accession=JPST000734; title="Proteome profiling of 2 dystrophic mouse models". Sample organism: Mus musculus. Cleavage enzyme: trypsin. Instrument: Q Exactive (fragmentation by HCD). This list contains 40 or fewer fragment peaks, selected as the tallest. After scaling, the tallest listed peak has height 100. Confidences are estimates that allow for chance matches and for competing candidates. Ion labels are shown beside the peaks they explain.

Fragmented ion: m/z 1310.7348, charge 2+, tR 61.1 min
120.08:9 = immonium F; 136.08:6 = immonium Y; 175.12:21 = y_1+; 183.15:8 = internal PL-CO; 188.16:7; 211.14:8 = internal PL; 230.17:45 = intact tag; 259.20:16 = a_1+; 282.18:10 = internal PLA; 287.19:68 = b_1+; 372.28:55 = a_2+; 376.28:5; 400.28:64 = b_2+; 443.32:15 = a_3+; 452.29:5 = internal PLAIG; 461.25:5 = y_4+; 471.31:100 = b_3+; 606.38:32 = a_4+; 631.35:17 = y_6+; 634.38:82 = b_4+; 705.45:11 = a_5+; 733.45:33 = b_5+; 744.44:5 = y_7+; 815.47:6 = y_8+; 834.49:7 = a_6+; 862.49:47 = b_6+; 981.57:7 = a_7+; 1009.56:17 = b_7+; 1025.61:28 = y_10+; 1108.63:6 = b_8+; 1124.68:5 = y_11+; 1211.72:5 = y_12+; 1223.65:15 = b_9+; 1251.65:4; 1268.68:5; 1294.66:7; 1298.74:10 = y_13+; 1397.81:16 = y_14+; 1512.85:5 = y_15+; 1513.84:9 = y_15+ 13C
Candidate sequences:
1. (tmt)-GIAYVEFVDVSSVPLAIGLTGQR (confidence 0.99)
PTMs: a TMT 6/10/11-plex tag on the N-terminus
Elemental formula: C117[13C]4H195N28[15N]O35
Monoisotopic mass: 2619.4475 Da
Explained intensity: 97%
Cleavages seen: 18 of 22
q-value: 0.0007
Observed mass: 2619.455 Da
Order not fixed by the main ion series: P14-L15, G18-L19, T20-Q22